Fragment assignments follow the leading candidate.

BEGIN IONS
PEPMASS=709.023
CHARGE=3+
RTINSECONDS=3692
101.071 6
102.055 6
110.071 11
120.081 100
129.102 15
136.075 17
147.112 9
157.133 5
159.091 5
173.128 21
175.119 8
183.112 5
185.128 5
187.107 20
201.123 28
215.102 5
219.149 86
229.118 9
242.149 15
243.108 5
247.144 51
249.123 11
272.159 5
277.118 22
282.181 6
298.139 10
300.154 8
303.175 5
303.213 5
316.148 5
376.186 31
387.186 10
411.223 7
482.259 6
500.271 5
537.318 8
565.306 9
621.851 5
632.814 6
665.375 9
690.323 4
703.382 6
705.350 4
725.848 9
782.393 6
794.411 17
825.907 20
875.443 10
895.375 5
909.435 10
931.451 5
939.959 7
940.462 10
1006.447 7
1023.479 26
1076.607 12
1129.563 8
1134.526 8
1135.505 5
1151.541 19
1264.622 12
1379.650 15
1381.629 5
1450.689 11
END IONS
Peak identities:
* 101.071 = Imm-Q
* 102.055 = Imm-E
* 120.081 = Imm-F
* 129.102 = y1-H2O+
* 147.112 = y1+
* 157.133 = int(LA-CO)
* 173.128 = int(SL-CO)
* 183.112 = int(SL-H2O)
* 185.128 = int(LA)
* 187.107 = int(VS)
* 201.123 = int(SL)
* 219.149 = a2+
* 229.118 = int(EV)
* 242.149 = int(LQ)
* 243.108 = int(QN)
* 247.144 = b2+
* 249.123 = int(FE-CO)
* 272.159 = int(SLA)
* 277.118 = int(FE)
* 298.139 = int(EVS-H2O)
* 300.154 = int(LAD)
* 303.213 = y2+
* 316.148 = int(EVS)
* 376.186 = b3+
* 387.186 = int(SLAD)
* 537.318 = y4+
* 632.814 = y10++
* 665.375 = y5+
* 690.323 = y11++
* 725.848 = y12++
* 782.393 = y13++
* 794.411 = y6+
* 825.907 = y14++
* 875.443 = y15++
* 909.435 = y7+
* 931.451 = y16-NH3++
* 939.959 = y16++
* 940.462 = y16++ 13C
* 1006.447 = y8-NH3+
* 1023.479 = y8+
* 1134.526 = y9-NH3+
* 1151.541 = y9+
* 1264.622 = y10+
* 1379.650 = y11+
* 1450.689 = y12+
Ranked matches:
- VFEVSLADLQNDEQSFRK	0.99
Modifications: none; Elemental formula: C93H145N25O32; Monoisotopic mass: 2124.0487 Da; Backbone bonds with an ion: 15 of 17; Order not fixed by the main ion series: V1-F2, S15-F16

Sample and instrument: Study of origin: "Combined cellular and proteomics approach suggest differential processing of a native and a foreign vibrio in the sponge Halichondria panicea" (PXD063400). Experimental condition: organism: Halichondria panicea; material: dissociated sponge cells. Proteins were proteolysed with trypsin. Acquired on Q Exactive Plus with HCD.